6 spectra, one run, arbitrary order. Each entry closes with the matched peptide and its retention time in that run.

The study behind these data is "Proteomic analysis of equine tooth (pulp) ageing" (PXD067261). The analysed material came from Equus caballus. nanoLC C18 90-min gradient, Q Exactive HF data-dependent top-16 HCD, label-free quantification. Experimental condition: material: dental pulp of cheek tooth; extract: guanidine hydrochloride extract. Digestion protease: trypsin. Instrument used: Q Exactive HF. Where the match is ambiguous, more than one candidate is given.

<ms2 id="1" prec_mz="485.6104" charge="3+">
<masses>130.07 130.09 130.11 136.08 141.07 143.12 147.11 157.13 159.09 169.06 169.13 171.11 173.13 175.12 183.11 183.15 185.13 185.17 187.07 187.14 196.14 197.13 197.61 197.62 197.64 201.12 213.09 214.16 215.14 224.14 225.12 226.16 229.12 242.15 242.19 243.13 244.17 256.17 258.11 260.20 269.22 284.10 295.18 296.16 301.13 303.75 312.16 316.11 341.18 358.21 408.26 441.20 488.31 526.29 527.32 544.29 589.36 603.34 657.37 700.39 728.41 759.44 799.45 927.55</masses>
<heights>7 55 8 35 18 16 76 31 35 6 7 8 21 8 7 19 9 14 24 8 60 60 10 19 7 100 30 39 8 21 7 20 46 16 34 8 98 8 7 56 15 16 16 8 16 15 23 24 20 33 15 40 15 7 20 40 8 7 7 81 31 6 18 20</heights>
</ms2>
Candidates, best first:
1. VEGEIKVPDVELK [very strong, 99%]
Marked peaks:
- 147.11: y1
- 260.20: y2
- 488.31: y4
- 603.34: y5
- 700.39: y6
- 799.45: y7
- 927.55: y8
- 229.12: b2
- 130.09: y1-NH3
- 242.19: y2-H2O
- 201.12: a2
- 312.16: int VPD
- 316.11: int EGE
- 441.20: int PDVE
Elution time: 45.9 minutes

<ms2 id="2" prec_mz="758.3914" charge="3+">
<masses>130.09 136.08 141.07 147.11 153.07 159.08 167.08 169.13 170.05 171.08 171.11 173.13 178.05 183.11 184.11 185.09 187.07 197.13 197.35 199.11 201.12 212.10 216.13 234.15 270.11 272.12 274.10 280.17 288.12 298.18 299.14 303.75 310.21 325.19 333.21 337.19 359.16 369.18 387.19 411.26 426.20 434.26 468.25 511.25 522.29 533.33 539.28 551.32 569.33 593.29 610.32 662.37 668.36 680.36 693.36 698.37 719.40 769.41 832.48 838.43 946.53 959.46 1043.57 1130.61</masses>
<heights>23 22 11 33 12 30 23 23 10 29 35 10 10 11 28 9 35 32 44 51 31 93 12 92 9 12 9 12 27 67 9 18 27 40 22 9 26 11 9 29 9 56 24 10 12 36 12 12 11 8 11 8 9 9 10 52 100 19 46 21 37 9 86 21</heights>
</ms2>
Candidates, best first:
1. TPVLSAEASTGESPNLGEVTVSK [very strong, 99%]
Marked peaks:
- 147.11: y1
- 234.15: y2
- 333.21: y3
- 434.26: y4
- 533.33: y5
- 662.37: y6
- 719.40: y7
- 832.48: y8
- 946.53: y9
- 1043.57: y10
- 522.29: y10²⁺
- 1130.61: y11
- 199.11: b2
- 298.18: b3
- 411.26: b4
- 569.33: b6
- 698.37: b7
- 769.41: b8
- 130.09: y1-NH3
- 216.13: y2-H2O
- 280.17: b3-H2O
- 551.32: b6-H2O
- 680.36: b7-H2O
- 838.43: b9-H2O
- 171.11: a2
- 141.07: int SA-H2O
- 159.08: int SA
- 167.08: int SP-H2O
- 169.13: int PV-CO
- 173.13: int LS-CO
- 183.11: int LS-H2O
- 184.11: int PN-CO
- 185.09: int SP
- 187.07: int GE
- 197.13: int PV
- 201.12: int LS
- 212.10: int PN
- 270.11: int SAE-H2O
- 272.12: int AEA
- 274.10: int GES
- 288.12: int SAE
- 299.14: int SPN
- 310.21: int PVL
- 325.19: int PNL
- 359.16: int SAEA
- 387.19: int GEVT
- 511.25: int PNLGE
- 610.32: int PNLGEV
Elution time: 50.9 minutes

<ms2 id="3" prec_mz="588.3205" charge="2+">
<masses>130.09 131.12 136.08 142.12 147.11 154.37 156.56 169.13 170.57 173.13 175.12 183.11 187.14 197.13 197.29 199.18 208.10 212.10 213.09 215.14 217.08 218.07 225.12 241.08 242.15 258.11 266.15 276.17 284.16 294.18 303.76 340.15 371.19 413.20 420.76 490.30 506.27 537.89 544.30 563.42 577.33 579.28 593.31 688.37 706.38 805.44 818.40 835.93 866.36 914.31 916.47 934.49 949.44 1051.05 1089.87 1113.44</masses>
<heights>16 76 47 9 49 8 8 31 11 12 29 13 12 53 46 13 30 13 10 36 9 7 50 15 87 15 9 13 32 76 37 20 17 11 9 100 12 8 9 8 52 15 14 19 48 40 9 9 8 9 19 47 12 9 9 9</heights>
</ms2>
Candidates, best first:
1. IQEVESPVFK [very strong, 99%]
Marked peaks:
- 147.11: y1
- 294.18: y2
- 490.30: y4
- 577.33: y5
- 706.38: y6
- 805.44: y7
- 934.49: y8
- 242.15: b2
- 371.19: b3
- 130.09: y1-NH3
- 276.17: y2-H2O
- 688.37: y6-H2O
- 916.47: y8-H2O
- 225.12: b2-NH3
- 169.13: int PV-CO
- 197.13: int PV
- 217.08: int ES
- 258.11: int QE
- 266.15: int SPV-H2O
- 284.16: int SPV
- 413.20: int VESP
Elution time: 40.6 minutes

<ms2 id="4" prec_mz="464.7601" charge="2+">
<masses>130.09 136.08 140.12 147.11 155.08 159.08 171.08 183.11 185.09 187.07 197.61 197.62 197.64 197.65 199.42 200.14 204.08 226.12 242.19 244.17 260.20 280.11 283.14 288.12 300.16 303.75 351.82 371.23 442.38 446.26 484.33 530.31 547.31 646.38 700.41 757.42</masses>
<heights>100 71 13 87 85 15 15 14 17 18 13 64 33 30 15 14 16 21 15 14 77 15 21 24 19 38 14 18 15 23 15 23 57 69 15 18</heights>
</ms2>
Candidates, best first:
1. GPQVTGELK [very strong, 99%]
Marked peaks:
- 147.11: y1
- 260.20: y2
- 446.26: y4
- 547.31: y5
- 646.38: y6
- 155.08: b2
- 283.14: b3
- 130.09: y1-NH3
- 242.19: y2-H2O
- 371.23: y3-H2O
- 757.42: y7-NH3
- 159.08: int TG
- 187.07: int GE
- 226.12: int PQ
- 288.12: int TGE
- 300.16: int GEL
Elution time: 26.1 minutes

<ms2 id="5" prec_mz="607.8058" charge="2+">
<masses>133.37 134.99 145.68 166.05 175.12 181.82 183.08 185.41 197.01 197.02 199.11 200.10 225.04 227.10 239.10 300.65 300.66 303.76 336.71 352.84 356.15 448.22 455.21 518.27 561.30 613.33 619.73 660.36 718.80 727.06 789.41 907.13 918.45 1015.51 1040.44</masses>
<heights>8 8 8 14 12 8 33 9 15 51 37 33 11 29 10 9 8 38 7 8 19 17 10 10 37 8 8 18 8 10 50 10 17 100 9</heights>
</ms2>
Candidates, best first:
1. AQPEEVISEGR [very strong, 99%]
Marked peaks:
- 175.12: y1
- 448.22: y4
- 561.30: y5
- 660.36: y6
- 789.41: y7
- 918.45: y8
- 1015.51: y9
- 200.10: b2
- 183.08: b2-NH3
- 199.11: int PE-CO
- 227.10: int PE
- 356.15: int PEE
- 455.21: int PEEV
Elution time: 31.4 minutes

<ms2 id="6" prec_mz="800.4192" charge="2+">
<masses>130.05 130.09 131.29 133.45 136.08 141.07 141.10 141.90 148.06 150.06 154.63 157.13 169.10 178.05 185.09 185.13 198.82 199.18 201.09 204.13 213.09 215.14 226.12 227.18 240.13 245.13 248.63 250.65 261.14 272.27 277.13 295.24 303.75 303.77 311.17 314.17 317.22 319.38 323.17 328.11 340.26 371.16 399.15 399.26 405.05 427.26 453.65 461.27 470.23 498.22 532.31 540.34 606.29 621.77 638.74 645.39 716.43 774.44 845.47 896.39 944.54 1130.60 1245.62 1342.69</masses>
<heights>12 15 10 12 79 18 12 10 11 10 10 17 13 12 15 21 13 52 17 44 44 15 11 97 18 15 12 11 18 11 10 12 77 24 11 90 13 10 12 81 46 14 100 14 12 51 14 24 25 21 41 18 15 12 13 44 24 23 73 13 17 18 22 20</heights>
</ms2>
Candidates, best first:
1. GTVPDDAVEALAGSLGK [very strong, 99%]
Marked peaks:
- 204.13: y2
- 317.22: y3
- 461.27: y5
- 532.31: y6
- 645.39: y7
- 716.43: y8
- 845.47: y9
- 944.54: y10
- 1130.60: y12
- 1245.62: y13
- 1342.69: y14
- 470.23: b5
- 130.09: y1-NH3
- 141.07: b2-H2O
- 240.13: b3-H2O
- 314.17: int EAL
- 328.11: int PDD
- 399.15: int PDDA
- 498.22: int PDDAV
Elution time: 63.1 minutes